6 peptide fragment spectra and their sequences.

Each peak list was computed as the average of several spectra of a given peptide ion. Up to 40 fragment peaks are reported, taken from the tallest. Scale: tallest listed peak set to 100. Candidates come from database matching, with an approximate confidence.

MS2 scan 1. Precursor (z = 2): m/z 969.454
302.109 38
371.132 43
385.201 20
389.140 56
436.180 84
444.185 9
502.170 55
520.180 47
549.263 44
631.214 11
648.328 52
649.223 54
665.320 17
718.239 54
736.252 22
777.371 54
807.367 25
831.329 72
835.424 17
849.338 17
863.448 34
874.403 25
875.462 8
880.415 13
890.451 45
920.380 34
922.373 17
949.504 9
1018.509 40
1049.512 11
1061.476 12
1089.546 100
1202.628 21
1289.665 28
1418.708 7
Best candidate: (ac)-MQSMESLAQLEVLC(cam)EK
How sure: 0.99
Calculated monoisotopic mass: 1936.8944 Da
Intensity explained: 84%
Residues the ladder does not order: M1-Q2, C14-K16
Ions assigned: {"b2": 302.109, "b3-H2O": 371.132, "b3": 389.140, "y3": 436.180, "b4-H2O": 502.170, "b4": 520.180, "y4": 549.263, "b5-H2O": 631.214, "y5": 648.328, "b5": 649.223, "b6-H2O": 718.239, "b6": 736.252, "y6": 777.371, "b7-H2O": 831.329, "b7": 849.338, "y15-NH3^2": 874.403, "y7": 890.451, "b8": 920.380, "y8": 1018.509, "y9": 1089.546, "y10": 1202.628, "y11": 1289.665, "y12": 1418.708}

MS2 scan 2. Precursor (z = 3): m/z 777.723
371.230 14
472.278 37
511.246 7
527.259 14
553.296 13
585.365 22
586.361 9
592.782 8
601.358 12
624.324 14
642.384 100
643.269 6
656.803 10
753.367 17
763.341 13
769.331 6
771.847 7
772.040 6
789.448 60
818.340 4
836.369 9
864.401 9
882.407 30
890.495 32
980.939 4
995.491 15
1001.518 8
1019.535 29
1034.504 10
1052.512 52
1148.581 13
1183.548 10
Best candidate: LPDGVAAEELGMEETFGLTVPR
How sure: 0.99
Calculated monoisotopic mass: 2330.1464 Da
Intensity explained: 84%
Residues the ladder does not order: L1-A6, V20-R22
Ions assigned: {"y3": 371.230, "y4": 472.278, "PDGVAA internal": 511.246, "b6": 553.296, "y5": 585.365, "y5 13C": 586.361, "b7": 624.324, "y6": 642.384, "b8": 753.367, "prec-NH3^3": 772.040, "y7": 789.448, "b9-H2O": 864.401, "b9": 882.407, "y8": 890.495, "b10": 995.491, "y9-H2O": 1001.518, "y9": 1019.535, "b11-H2O": 1034.504, "b11": 1052.512, "y10": 1148.581, "b12": 1183.548}

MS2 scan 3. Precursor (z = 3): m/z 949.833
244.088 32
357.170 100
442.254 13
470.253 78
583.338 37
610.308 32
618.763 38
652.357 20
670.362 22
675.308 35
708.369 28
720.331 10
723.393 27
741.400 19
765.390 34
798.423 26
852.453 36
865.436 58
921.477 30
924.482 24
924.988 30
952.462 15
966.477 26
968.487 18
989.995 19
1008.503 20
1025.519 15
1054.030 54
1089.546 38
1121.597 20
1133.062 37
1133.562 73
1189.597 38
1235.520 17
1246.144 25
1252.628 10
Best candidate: NEIILSAGAMGSPQLLMLSGVGPADHLR
How sure: 0.99
Calculated monoisotopic mass: 2846.4783 Da
Intensity explained: 78%
Residues the ladder does not order: N1-E2, G11-S12, P13-L16, G20-V21, P23-R28
Ions assigned: {"b2": 244.088, "b3": 357.170, "a4": 442.254, "b4": 470.253, "b5": 583.338, "b6-H2O": 652.357, "b6": 670.362, "y6": 708.369, "b7-H2O": 723.393, "b7": 741.400, "y7": 765.390, "b8": 798.423, "y16^2": 852.453, "y9": 921.477, "y18^2": 924.482, "y18^2 13C": 924.988, "y19^2": 989.995, "y10": 1008.503, "y20^2": 1025.519, "y21^2": 1054.030, "y22^2": 1089.546, "y11": 1121.597, "y23^2": 1133.062, "y23^2 13C": 1133.562, "y24^2": 1189.597, "y25^2": 1246.144, "y12": 1252.628}

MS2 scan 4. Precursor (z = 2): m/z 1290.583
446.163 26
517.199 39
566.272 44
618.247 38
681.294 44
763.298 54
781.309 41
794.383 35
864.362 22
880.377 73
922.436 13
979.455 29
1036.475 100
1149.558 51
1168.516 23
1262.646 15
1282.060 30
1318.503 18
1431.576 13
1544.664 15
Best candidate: NMAEATYVC(cam)DYILGGQLDGSSSTK
How sure: 0.99
Calculated monoisotopic mass: 2579.1520 Da
Intensity explained: 94%
Residues the ladder does not order: N1-E4, C9-Y11, G19-K24
Ions assigned: {"b4": 446.163, "b5": 517.199, "y6": 566.272, "b6": 618.247, "y7": 681.294, "b7-H2O": 763.298, "b7": 781.309, "y8": 794.383, "b8": 880.377, "y9": 922.436, "y10": 979.455, "y11": 1036.475, "y12": 1149.558, "y13": 1262.646, "prec-NH3^2": 1282.060, "b11": 1318.503, "b12": 1431.576, "b13": 1544.664}

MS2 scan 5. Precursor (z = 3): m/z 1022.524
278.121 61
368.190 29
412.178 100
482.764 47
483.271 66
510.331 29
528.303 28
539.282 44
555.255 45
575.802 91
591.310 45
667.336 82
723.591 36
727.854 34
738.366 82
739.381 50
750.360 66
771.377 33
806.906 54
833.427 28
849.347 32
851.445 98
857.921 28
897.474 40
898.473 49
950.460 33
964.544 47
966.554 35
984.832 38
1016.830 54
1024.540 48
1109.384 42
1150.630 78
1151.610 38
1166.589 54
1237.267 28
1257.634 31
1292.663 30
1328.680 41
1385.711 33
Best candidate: PQADAALALLSDWFLESSPGVSLSAASHPK
How sure: 0.90
Calculated monoisotopic mass: 3064.5506 Da
Intensity explained: 46%
Residues the ladder does not order: P1-D4, A5-L7, S11-D12, W13-S18, P19-V21, S22-A25, A26-K30
Ions assigned: {"b4": 412.178, "y5": 539.282, "y12^2": 575.802, "b7": 667.336, "b8": 738.366, "b8 13C": 739.381, "b9-H2O": 833.427, "b9": 851.445, "y9": 897.474, "y18^2": 950.460, "b10": 964.544, "prec-NH3^3": 1016.830, "y12": 1150.630, "b12": 1166.589}

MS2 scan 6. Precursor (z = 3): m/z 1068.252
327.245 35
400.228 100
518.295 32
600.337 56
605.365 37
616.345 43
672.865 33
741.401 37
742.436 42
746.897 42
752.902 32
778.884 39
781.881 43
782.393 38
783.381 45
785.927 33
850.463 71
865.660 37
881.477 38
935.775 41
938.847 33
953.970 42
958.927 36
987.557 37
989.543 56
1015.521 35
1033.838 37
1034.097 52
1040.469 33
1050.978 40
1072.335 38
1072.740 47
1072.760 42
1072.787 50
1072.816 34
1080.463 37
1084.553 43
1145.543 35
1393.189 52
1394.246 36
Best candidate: LIIQHDYPLHIVQQPSFAIFIESLQPR
How sure: 0.90
Calculated monoisotopic mass: 3201.7339 Da
Intensity explained: 21%
Residues the ladder does not order: L1-H5, D6-Q13, P15-F17, A18-I19, F20-E22, S23-L24, Q25-R27
Ions assigned: {"y3": 400.228, "y5": 600.337, "b5": 605.365, "y13^2": 752.902, "b13^2": 785.927, "y8": 989.543, "b17^2": 1015.521}

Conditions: Species: Zea mays. Fragmentation used: CID.